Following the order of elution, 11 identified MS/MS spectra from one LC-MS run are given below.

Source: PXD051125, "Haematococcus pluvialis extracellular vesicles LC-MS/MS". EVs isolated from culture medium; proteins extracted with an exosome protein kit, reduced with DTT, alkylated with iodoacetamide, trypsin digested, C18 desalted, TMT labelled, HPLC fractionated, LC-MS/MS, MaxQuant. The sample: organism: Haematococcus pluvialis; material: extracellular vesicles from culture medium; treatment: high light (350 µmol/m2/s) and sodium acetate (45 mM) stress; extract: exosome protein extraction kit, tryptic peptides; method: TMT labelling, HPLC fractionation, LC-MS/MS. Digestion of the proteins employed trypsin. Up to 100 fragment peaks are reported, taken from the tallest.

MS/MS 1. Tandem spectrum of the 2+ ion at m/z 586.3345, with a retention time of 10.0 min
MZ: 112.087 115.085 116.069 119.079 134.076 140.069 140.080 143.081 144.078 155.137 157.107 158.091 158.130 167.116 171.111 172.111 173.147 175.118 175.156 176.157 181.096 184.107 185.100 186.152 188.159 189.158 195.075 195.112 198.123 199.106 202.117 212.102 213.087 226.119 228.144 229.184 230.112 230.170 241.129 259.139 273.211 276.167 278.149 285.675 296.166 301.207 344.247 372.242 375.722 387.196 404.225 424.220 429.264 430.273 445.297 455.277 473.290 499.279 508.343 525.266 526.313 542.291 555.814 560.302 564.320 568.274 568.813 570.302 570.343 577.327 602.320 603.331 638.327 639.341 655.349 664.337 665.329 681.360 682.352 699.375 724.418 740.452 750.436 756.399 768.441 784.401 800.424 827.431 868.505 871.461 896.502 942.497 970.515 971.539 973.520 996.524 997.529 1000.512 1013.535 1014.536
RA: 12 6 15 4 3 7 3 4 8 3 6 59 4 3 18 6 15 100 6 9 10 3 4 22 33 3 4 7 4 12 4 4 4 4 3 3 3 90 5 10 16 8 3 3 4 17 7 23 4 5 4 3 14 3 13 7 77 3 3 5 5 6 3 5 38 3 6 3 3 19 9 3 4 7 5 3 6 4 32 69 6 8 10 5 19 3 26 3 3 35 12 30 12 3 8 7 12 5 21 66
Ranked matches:
* (+229.16)-AATPPTQTR | 0.99
PTMs: a TMT 6/10/11-plex tag on the N-terminus; Mass error: -1.3 ppm; Matched intensity: 61%
Assigned peaks: 175.12 (y1); 230.17 (intact tag); 473.29 (b3); 699.38 (y6); 158.09 (y1-NH3); 871.46 (y8); 682.35 (y6-NH3); 800.42 (y7); 372.24 (b2); 768.44 (b6); 577.33 (p-H2O²⁺); 171.11 (internal TP-CO); 301.21 (b1); 273.21 (a1); 445.30 (a3); 112.09 (imm(R-NH3)); 896.50 (b7); 199.11 (internal TP); 750.44 (b6-H2O); 259.14 (y2-NH3); 181.10 (internal TP-H2O); 602.32 (y5); 276.17 (y2); 740.45 (a6); 455.28 (b3-H2O); 195.11 (internal PP); 344.25 (a2); 157.11 (y1-H2O); 525.27 (internal PPTQT); 387.20 (y3-NH3); 681.36 (y6-H2O); 404.23 (y3); 202.12 (internal TQ-CO); 212.10 (internal TQ-H2O); 167.12 (internal PP-CO); 424.22 (internal PPTQ); 570.34 (b4); 230.11 (internal TQ); 868.51 (a7)

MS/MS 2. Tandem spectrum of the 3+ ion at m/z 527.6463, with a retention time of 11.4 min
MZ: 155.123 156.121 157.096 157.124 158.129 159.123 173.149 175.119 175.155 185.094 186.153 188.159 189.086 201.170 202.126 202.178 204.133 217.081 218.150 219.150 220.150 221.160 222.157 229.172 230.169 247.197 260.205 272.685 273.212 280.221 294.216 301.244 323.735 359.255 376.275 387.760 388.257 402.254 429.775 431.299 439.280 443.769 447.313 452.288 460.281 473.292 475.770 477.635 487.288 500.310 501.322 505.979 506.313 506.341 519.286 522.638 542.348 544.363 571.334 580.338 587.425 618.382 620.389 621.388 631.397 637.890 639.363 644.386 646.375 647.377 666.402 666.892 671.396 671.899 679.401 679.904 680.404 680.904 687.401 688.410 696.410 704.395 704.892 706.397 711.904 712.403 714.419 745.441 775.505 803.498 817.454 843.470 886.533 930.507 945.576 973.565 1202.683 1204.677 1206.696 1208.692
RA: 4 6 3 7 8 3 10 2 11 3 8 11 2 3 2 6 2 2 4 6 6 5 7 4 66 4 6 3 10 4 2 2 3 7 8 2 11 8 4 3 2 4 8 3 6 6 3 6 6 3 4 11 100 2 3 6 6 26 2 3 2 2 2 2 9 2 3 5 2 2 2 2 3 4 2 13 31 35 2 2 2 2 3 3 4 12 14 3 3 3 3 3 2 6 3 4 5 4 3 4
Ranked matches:
* (+229.16)-K(+229.16)SEM(+15.99)SPAK(+229.16) | 0.90
PTMs: a TMT 6/10/11-plex tag on the N-terminus, a TMT 6/10/11-plex tag on K1, oxidation on M4 and a TMT 6/10/11-plex tag on K8; Mass error: -2.6 ppm; Matched intensity: 38%
Assigned peaks: 506.31 (p-CH4SO³⁺); 230.17 (intact tag); 544.36 (y3); 631.40 (y4); 402.25 (b3²⁺); 376.28 (y1); 447.31 (y2); 930.51 (y7-CH4SO); 973.57 (b5-CH4SO); 272.69 (y3²⁺); 775.51 (a3); 803.50 (b3); 519.29 (b5²⁺); 843.47 (y6-CH4SO); 475.77 (b4²⁺); 886.53 (b4-CH4SO); 587.43 (b1); 294.22 (b1²⁺)

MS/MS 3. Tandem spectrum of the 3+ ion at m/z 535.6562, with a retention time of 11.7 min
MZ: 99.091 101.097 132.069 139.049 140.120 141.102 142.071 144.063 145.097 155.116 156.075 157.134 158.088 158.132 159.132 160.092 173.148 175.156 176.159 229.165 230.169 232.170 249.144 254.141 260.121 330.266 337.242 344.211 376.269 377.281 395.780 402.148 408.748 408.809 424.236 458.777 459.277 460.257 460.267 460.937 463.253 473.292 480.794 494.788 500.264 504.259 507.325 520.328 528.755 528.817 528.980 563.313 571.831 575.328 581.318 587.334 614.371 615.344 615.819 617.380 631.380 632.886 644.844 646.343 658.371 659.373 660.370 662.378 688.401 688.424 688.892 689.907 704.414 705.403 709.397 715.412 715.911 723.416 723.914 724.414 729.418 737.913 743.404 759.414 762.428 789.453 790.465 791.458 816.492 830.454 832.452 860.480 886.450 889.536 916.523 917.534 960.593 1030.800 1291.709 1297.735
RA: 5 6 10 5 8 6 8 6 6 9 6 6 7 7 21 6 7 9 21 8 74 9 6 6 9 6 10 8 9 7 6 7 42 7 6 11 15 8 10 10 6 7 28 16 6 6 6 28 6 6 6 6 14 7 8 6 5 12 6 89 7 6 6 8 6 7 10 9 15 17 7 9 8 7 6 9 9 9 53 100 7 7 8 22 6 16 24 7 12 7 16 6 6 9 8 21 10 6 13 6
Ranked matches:
* (+229.16)-NK(+229.16)DTAPGSK(+229.16) | 0.99
PTMs: a TMT 6/10/11-plex tag on the N-terminus, a TMT 6/10/11-plex tag on K2 and a TMT 6/10/11-plex tag on K9; Mass error: -2.1 ppm; Matched intensity: 31%
Assigned peaks: 617.38 (y4); 230.17 (intact tag); 408.75 (b3²⁺); 520.33 (y3); 917.53 (b4); 688.42 (y5); 789.45 (y6); 494.79 (b5²⁺); 459.28 (b4²⁺); 571.83 (b7²⁺); 816.49 (b3); 615.34 (b8²⁺); 376.27 (y1); 344.21 (b1); 631.38 (y8²⁺); 563.31 (b7-NH3²⁺)

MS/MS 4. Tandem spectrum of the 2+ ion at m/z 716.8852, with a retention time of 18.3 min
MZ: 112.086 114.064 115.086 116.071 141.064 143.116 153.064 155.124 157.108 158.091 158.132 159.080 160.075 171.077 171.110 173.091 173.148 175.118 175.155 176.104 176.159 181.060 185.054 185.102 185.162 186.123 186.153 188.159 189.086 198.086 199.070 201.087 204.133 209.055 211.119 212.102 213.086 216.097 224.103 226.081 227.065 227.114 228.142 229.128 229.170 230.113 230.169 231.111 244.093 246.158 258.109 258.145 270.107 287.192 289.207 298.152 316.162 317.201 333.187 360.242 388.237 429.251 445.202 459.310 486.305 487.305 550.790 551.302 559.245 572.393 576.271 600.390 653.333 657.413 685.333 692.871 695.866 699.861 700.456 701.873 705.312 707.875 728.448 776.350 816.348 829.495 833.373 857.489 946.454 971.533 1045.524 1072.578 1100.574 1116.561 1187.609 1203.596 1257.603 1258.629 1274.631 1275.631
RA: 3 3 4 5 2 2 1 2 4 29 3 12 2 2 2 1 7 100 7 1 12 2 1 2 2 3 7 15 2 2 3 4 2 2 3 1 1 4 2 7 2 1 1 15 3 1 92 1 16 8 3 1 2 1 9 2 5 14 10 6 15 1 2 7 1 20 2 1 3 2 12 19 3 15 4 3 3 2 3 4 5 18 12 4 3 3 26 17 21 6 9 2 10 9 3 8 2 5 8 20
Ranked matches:
* (+229.16)-SAVLGAENESAR | 0.99
PTMs: a TMT 6/10/11-plex tag on the N-terminus; Mass error: +2.6 ppm; Matched intensity: 75%
Assigned peaks: 175.12 (y1); 230.17 (intact tag); 158.09 (y1-NH3); 833.37 (y8); 946.45 (y9); 487.31 (b3); 600.39 (b4); 707.88 (p-H2O²⁺); 857.49 (b7); 244.09 (internal EN); 388.24 (b2); 657.41 (b5); 229.13 (y2-NH3); 317.20 (b1); 576.27 (y5); 728.45 (b6); 333.19 (y3); 1100.57 (b9); 1045.52 (y10); 289.21 (a1); 1116.56 (y11); 246.16 (y2); 226.08 (internal EN-H2O); 459.31 (a3); 360.24 (a2); 971.53 (b8); 316.16 (y3-NH3); 705.31 (y6); 216.10 (internal EN-CO); 776.35 (y7); 201.09 (internal AE); 157.11 (y1-H2O); 559.25 (y5-NH3); 829.50 (a7); 112.09 (imm(R-NH3)); 1187.61 (b10); 258.11 (internal GAE); 700.46 (a6); 816.35 (y8-NH3); 1072.58 (a9); 171.11 (internal AV); 445.20 (y4-NH3); 572.39 (a4); 143.12 (internal AV-CO); 173.09 (internal AE-CO); 228.14 (y2-H2O)

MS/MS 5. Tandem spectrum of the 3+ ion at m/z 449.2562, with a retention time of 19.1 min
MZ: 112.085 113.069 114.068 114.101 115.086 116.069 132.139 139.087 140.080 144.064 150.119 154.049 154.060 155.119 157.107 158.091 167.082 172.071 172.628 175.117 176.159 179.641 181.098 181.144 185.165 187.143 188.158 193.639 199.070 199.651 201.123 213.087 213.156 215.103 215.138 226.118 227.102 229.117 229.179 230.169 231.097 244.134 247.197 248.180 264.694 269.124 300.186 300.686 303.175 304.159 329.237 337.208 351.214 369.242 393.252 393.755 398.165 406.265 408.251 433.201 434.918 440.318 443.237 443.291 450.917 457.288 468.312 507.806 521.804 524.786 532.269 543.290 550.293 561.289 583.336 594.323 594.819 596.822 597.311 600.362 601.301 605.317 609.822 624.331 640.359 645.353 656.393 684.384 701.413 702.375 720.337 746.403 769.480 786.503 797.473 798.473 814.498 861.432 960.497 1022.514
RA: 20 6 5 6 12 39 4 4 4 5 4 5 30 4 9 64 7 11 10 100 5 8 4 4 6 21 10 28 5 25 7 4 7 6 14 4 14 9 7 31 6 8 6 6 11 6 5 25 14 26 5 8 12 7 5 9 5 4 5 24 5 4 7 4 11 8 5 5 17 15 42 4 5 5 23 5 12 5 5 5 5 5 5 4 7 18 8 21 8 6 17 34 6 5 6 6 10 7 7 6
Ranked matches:
* (+229.16)-RVDTLVEER | 0.99
PTMs: a TMT 6/10/11-plex tag on the N-terminus; Mass error: -7.2 ppm; Matched intensity: 54%
Assigned peaks: 175.12 (y1); 158.09 (y1-NH3); 532.27 (y4); 746.40 (y6); 230.17 (intact tag); 193.64 (b1²⁺); 304.16 (y2); 300.69 (b3²⁺); 433.20 (y3); 583.34 (b3-NH3); 187.14 (internal TL-CO); 684.38 (b4-NH3); 112.09 (imm(R-NH3)); 645.35 (y5); 521.80 (b7²⁺); 215.14 (internal TL); 351.21 (b4²⁺); 814.50 (b5); 157.11 (y1-H2O); 229.12 (internal VE); 701.41 (b4); 457.29 (b6²⁺); 201.12 (internal VE-CO); 960.50 (y8); 861.43 (y7); 798.47 (b5-NH3 M+1); 797.47 (b5-NH3); 215.10 (internal VD); 600.36 (b3); 468.31 (b2-NH3); 786.50 (a5)

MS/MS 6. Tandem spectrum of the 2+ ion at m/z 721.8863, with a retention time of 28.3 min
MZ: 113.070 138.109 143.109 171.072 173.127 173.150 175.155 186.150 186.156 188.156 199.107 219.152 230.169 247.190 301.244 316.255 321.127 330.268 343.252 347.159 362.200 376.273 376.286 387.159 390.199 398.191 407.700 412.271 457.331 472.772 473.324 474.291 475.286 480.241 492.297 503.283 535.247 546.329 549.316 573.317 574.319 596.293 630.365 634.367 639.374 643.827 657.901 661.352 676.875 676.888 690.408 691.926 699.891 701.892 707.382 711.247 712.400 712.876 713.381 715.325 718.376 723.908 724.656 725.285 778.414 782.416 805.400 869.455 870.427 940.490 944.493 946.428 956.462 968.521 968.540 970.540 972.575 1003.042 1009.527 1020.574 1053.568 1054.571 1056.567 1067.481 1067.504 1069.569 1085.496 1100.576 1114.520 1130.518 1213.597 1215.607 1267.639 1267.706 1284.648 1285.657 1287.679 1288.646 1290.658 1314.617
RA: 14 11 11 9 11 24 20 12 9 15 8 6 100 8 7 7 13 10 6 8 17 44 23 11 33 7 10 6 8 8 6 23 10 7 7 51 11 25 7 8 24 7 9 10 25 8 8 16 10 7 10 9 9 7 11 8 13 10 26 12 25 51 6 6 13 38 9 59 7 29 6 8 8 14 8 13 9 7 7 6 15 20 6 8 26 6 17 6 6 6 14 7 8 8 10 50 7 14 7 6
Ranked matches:
* (+229.16)-C(+57.02)LASGSFDK(+229.16) | 0.99
PTMs: a TMT 6/10/11-plex tag on the N-terminus, carbamidomethylation on C1 and a TMT 6/10/11-plex tag on K9; Mass error: -4.2 ppm; Matched intensity: 39%
Assigned peaks: 230.17 (intact tag); 869.46 (y6); 503.28 (b2); 376.27 (y1); 782.42 (y5); 390.20 (b1); 940.49 (y7); 713.38 (p-NH3²⁺); 1067.50 (b8); 546.33 (a3); 718.38 (b5); 574.32 (b3); 362.20 (a1); 661.35 (b4); 1053.57 (y8); 707.38 (y4-H2O); 712.88 (p-H2O²⁺); 475.29 (a2); 805.40 (b6)

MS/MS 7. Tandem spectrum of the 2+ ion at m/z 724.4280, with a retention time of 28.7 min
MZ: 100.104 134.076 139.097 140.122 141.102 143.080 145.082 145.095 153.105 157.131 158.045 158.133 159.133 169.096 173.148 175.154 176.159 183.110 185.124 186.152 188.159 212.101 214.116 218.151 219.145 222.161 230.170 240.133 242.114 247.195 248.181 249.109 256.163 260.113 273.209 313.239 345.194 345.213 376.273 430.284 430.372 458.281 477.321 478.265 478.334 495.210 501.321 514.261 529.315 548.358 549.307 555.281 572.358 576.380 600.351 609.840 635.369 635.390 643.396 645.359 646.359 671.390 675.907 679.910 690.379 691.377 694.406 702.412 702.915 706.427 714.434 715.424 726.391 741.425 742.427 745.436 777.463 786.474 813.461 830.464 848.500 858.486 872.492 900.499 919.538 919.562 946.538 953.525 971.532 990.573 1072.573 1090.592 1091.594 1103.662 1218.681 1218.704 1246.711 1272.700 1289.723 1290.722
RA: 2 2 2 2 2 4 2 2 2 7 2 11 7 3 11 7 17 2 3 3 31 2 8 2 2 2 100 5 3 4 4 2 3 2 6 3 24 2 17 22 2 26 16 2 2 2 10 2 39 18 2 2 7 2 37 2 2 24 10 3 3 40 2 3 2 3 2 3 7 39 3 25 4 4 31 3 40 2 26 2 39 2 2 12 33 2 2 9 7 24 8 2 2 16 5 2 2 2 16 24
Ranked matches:
* (+229.16)-DLAAAAASATK(+229.16) | 0.99
PTMs: a TMT 6/10/11-plex tag on the N-terminus and a TMT 6/10/11-plex tag on K11; Mass error: -2.3 ppm; Matched intensity: 72%
Assigned peaks: 230.17 (intact tag); 777.46 (y6); 671.39 (b5); 848.50 (y7); 706.43 (y5); 529.32 (b3); 600.35 (b4); 919.54 (y8); 742.43 (b6); 813.46 (b7); 458.28 (b2); 715.42 (p-H2O²⁺); 990.57 (y9); 345.19 (b1); 635.39 (y4); 430.28 (a2); 548.36 (y3); 376.27 (y1); 477.32 (y2); 1103.66 (y10); 900.50 (b8); 501.32 (a3); 643.40 (a5); 953.53 (b9-H2O); 1072.57 (b10); 214.12 (internal AAA); 572.36 (a4); 971.53 (b9); 143.08 (internal AA); 256.16 (internal LAA); 714.43 (a6)

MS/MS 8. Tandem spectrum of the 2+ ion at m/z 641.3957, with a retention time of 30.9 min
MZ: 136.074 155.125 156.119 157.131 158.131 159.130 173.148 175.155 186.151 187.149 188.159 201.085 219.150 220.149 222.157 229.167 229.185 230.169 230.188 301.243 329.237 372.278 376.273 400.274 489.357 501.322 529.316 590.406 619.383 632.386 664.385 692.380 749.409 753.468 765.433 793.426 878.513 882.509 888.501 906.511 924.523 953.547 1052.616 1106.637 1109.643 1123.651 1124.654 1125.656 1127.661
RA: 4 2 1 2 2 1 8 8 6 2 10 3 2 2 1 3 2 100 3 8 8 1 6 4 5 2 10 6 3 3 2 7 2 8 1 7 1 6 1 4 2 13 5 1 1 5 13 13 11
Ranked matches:
* (+229.16)-VAEYTLK(+229.16) | 0.99
PTMs: a TMT 6/10/11-plex tag on the N-terminus and a TMT 6/10/11-plex tag on K7; Mass error: +1.8 ppm; Matched intensity: 64%
Assigned peaks: 230.17 (intact tag); 953.55 (y6); 529.32 (b3); 753.47 (y4); 329.24 (b1); 301.24 (a1); 793.43 (b5); 692.38 (b4); 882.51 (y5); 376.27 (y1); 590.41 (y3); 489.36 (y2); 400.27 (b2); 906.51 (b6); 136.07 (imm(Y)); 632.39 (p-H2O²⁺); 501.32 (a3); 664.39 (a4); 765.43 (a5); 888.50 (b6-H2O); 372.28 (a2); 878.51 (a6)

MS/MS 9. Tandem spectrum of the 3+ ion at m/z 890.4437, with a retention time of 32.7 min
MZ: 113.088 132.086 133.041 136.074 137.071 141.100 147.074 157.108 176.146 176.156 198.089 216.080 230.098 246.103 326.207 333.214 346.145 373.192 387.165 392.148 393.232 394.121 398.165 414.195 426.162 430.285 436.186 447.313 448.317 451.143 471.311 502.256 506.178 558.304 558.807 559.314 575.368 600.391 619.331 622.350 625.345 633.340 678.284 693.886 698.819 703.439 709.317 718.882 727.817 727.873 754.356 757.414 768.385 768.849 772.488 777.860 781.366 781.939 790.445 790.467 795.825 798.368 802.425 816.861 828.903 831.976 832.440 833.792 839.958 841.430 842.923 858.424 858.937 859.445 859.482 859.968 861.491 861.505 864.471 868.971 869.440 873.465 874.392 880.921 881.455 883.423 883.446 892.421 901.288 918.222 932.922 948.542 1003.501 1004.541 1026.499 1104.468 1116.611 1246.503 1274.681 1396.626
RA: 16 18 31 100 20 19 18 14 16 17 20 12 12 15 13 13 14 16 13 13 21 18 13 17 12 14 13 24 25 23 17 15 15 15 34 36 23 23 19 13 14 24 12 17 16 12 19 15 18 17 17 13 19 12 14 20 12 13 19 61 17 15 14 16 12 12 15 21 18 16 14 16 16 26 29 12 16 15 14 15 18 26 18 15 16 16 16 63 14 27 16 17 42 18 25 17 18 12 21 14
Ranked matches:
* (+229.16)-MLVDGGAEYDDGTPASASQQAK(+229.16) | 0.90
PTMs: a TMT 6/10/11-plex tag on the N-terminus and a TMT 6/10/11-plex tag on K22; Mass error: +1.4 ppm; Matched intensity: 23%
Assigned peaks: 136.07 (imm(Y)); 790.47 (y5); 558.81 (y9²⁺); 873.47 (b7); 447.31 (y2); 451.14 (internal YDDG); 575.37 (y3); 1274.68 (y11); 394.12 (internal YDD); 1116.61 (y9); 948.54 (y7); 414.20 (internal PASAS); 861.51 (y6); 430.29 (y2-NH3); 802.43 (b6); 333.21 (a1); 703.44 (y4)

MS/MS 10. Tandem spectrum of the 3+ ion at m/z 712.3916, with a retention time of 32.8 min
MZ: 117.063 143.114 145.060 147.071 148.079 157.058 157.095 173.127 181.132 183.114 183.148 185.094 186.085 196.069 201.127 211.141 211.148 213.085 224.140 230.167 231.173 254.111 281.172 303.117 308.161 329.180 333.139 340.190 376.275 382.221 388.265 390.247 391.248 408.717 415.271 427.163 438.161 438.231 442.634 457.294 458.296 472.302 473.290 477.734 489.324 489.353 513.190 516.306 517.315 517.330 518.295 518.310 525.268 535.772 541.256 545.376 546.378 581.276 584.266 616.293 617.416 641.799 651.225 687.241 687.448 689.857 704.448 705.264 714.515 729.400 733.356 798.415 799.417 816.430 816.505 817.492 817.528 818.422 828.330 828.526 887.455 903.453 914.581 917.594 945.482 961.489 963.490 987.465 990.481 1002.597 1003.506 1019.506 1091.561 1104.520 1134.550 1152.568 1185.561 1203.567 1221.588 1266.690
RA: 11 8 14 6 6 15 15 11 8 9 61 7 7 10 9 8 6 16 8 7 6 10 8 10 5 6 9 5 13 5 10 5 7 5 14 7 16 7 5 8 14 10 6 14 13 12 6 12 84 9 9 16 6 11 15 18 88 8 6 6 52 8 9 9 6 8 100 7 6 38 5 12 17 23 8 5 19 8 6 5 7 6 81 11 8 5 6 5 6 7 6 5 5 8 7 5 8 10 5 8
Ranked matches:
* (+229.16)-STVPDSSSGSSPLSAGLK(+229.16) | 0.99
PTMs: a TMT 6/10/11-plex tag on the N-terminus and a TMT 6/10/11-plex tag on K18; Mass error: +0.3 ppm; Matched intensity: 52%
Assigned peaks: 704.45 (y5); 546.38 (y3); 517.32 (b3); 914.58 (y7); 183.15 (internal PL-CO); 617.42 (y4); 729.40 (b5); 816.43 (b6); 817.53 (y6); 213.09 (internal PD); 145.06 (internal SG); 376.28 (y1); 489.32 (a3); 798.42 (b6-H2O); 489.35 (y2); 1203.57 (b11-H2O); 211.14 (internal PL); 1134.55 (b10); 230.17 (intact tag); 903.45 (b7); 990.48 (b8); 329.18 (internal LSAG); 390.25 (a2); 1221.59 (b11)

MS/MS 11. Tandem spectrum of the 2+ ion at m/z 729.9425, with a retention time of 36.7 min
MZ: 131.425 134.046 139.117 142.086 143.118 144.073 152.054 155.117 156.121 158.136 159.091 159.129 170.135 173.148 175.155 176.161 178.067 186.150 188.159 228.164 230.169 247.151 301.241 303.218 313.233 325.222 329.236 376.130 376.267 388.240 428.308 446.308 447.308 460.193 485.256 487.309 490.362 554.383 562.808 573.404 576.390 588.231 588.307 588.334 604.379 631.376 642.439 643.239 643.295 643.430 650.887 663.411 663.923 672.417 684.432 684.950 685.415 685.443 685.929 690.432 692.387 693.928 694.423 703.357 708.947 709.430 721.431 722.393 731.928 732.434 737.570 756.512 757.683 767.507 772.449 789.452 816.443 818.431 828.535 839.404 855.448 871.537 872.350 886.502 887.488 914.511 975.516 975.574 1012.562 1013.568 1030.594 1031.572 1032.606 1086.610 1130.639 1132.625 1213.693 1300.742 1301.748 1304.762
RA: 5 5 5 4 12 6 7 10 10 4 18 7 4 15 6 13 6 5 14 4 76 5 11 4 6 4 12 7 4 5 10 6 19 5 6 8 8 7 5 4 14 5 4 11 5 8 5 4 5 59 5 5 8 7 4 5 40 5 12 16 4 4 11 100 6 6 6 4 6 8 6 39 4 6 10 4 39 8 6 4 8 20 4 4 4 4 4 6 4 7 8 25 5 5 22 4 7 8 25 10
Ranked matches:
* (+229.16)-VVC(+57.02)DIPVK(+229.16)A | 0.99
PTMs: a TMT 6/10/11-plex tag on the N-terminus, carbamidomethylation on C3 and a TMT 6/10/11-plex tag on K8; Mass error: +1.6 ppm; Matched intensity: 48%
Assigned peaks: 703.36 (b4); 230.17 (intact tag); 643.43 (y4); 685.42 (b8²⁺); 816.44 (b5); 756.51 (y5); 1031.57 (y7); 1130.64 (y8); 871.54 (y6); 447.31 (y2); 329.24 (b1); 301.24 (a1); 588.33 (b3); 428.31 (b2); 1013.57 (y7-H2O); 554.38 (internal PVK(+229.16)); 721.43 (p-NH3²⁺); 1012.56 (b7)